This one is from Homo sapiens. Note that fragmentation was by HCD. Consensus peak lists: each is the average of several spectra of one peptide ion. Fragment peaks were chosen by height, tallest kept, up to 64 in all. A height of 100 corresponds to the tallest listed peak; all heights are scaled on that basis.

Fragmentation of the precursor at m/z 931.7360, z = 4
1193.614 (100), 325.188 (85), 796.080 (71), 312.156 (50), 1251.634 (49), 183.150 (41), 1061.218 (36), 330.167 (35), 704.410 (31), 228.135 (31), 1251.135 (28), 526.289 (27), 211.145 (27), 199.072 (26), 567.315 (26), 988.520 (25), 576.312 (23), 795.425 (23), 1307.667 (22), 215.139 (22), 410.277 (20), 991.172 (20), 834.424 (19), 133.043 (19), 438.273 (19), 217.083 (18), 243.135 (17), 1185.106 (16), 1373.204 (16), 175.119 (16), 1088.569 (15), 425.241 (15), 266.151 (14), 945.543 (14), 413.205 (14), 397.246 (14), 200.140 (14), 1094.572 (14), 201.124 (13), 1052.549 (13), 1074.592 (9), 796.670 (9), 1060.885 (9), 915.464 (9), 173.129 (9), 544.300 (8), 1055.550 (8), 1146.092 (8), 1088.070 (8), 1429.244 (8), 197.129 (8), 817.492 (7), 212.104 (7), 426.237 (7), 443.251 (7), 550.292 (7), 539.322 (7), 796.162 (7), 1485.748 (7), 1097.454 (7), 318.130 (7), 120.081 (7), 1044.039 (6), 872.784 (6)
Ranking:
#1 ESLLTPLNLEIDPNAQC[Carbamidomethyl]VKQEEKEQIKSLNSR (confidence 0.99)
Mods: carbamidomethylation on C17; Matched intensity: 81%; Backbone bonds with an ion: 17 of 31
Explained peaks: 133.043 imm. C(cam), 173.129 int(SL-CO), 175.119 y(1), 183.150 int(PL-CO), 197.129 int(LT-H2O), 199.072 b(2)-H2O, 200.140 int(LN-CO), 201.124 int(SL), 211.145 int(PL), 212.104 int(PN), 215.139 int(LT), 217.083 b(2), 228.135 int(LN), 243.135 int(LE), 312.156 b(3)-H2O, 325.188 int(PLN), 330.167 b(3), 425.241 b(4)-H2O, 426.237 int(TPLN), 438.273 int(PLNL), 443.251 b(4), 526.289 b(5)-H2O, 544.300 b(5), 567.315 int(PLNLE), 576.312 y(5), 704.410 y(6), 796.080 y(20)(3+), 817.492 y(7), 834.424 y(21)(3+), 945.543 y(8), 988.520 y(16)(2+), 1044.039 y(17)-NH3(2+), 1052.549 y(17)(2+), 1060.885 y(27)(3+), 1074.592 y(9), 1088.070 y(18)(2+), 1088.569 y(18)(2+) iso1, 1094.572 y(28)(3+), 1185.106 y(20)-NH3(2+), 1193.614 y(20)(2+), 1251.135 y(21)(2+), 1251.634 y(21)(2+) iso1, 1307.667 y(22)(2+), 1485.748 y(25)(2+)